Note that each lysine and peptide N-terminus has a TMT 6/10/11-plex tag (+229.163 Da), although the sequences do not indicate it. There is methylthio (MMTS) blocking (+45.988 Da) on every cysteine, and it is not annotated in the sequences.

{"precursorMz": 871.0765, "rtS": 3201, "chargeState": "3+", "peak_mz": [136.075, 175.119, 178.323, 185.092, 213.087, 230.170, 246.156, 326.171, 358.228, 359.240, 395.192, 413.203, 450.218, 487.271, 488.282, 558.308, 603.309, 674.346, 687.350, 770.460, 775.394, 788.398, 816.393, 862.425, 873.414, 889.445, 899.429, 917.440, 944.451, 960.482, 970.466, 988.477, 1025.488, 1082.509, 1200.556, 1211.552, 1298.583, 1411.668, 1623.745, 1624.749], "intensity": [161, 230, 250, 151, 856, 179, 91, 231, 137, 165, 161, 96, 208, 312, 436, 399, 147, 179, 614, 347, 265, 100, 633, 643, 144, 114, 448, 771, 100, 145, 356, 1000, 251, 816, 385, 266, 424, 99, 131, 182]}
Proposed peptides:
1) QEAEETAPDLSEGYSTADELAR [secure, 99%]
PTMs: only the fixed ones | Molecular formula: C106[13C]4H172N27[15N]O45 | Calculated monoisotopic mass: 2610.2136 Da | Bonds covered: 20 of 21 | Organism: Mus musculus | Observed mass: 2610.208 Da | Stretches of unproven order: P8-D9
Explained peaks:
988.477	b_7+
213.087	int(PD)
1082.509	y_10+
917.440	b_6+
862.425	y_8+
816.393	b_5+
687.350	b_4+
899.429	b_6-H2O+
488.282	y_4+
1298.583	y_12+
558.308	b_3+
1200.556	b_9+
970.466	b_7-H2O+
487.271	b_2+
1211.552	y_11+
775.394	y_7+
1025.488	y_9+
326.171	int(PDL)
175.119	y_1+
1624.749	y_15+ 13C
230.170	tag ion
674.346	y_6+
359.240	y_3+
136.075	imm(Y)
185.092	int(PD-CO)
603.309	y_5+
960.482	a_7+
358.228	b_1+
1623.745	y_15+
889.445	a_6+
788.398	a_5+
1411.668	y_13+
413.203	int(PDLS)
246.156	y_2+

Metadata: The sample comes from Mus musculus. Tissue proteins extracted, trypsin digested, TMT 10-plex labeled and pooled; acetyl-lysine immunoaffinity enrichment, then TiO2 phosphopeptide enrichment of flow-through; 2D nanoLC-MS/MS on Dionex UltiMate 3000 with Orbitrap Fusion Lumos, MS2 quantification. Sample details: strain: C57BL/6J; material: quadriceps muscle; extract: TiO2 phosphopeptide enrichment (acetyl-lysine flow-through); sex: female; mixed groups: young, aged, aged + Corylin, pooled reference. Proteins were subjected to digestion with trypsin. The measurements were made on Orbitrap Fusion Lumos.